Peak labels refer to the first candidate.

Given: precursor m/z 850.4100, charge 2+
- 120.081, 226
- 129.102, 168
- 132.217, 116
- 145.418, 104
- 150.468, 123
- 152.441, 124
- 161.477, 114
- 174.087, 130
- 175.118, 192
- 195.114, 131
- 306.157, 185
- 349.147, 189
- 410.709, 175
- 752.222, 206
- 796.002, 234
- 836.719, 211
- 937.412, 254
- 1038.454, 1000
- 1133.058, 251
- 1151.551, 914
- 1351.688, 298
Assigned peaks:
120.081: imm F
174.087: a2
175.118: y1
306.157: y2
349.147: b3
937.412: y7
1038.454: y8
1151.551: y9
1351.688: y11
Top candidate: NSFSLLTEC[+57.0215]LQTMR
Estimated confidence: fairly high
Other contenders: none found
Calculated mass: 1698.8069 Da | Mass error: -0.9 ppm | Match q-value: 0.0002 | From protein: Exocyst complex component SEC3 (SEC3, P33332) | Location: 921-934 | Stretches of unproven order: N1-F3, S4-L5, E8-T12

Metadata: The specimen is from Saccharomyces cerevisiae. Benchmark study testing how statistical analysis affects the detection of differentially abundant proteins in label-free LC-MS/MS. Four samples with a constant yeast tryptic digest background were spiked with six proteins at different known amounts, and each sample was analysed in three acquisitions. This project holds the OpenMS analysis exported to mzTab. Experimental condition: strain: S288c (ATCC 204508); material: tryptic digest of whole cells with spiked-in protein digests; spike-in mixture: sample 1. Cleaved with trypsin. Fragmentation was carried out by HCD, with Q Exactive as the instrument.